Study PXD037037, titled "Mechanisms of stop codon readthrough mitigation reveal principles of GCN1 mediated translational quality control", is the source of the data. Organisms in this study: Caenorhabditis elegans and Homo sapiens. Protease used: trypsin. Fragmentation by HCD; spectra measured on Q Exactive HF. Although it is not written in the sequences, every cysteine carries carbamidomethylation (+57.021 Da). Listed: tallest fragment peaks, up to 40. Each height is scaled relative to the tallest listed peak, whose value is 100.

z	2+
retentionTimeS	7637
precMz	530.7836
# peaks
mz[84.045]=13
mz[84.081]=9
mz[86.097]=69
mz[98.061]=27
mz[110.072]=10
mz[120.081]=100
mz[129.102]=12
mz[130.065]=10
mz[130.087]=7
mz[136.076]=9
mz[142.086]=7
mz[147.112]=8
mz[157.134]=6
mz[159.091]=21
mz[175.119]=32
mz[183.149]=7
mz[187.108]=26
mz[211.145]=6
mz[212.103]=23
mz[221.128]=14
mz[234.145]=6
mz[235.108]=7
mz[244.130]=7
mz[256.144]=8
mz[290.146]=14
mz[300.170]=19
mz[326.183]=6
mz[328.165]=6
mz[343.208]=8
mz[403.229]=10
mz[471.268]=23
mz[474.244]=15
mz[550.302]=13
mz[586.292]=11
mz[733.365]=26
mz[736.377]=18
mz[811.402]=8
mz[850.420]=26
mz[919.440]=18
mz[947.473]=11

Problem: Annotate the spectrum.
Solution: 175.119 y1; 290.146 y2; 403.229 y3; 550.302 y4; 736.377 y5; 850.420 y6; 947.473 y7; 474.244 y7^2; 211.145 b2; 183.149 a2; 212.103 int. PN; 86.097 immonium L/I; 120.081 immonium F; 159.091 immonium W

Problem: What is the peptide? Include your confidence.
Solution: IPNWFLN[+0.9840]R
Match confidence: 0.99

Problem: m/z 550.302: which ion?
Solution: What appears at m/z 550.302 is y4, namely the last 4 residues (FLNR), charge 1+.

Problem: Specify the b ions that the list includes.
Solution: b2.

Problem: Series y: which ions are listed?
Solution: y1, y2, y3, y4, y5, y6 and y7.

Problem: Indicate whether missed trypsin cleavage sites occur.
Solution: No missed cleavages.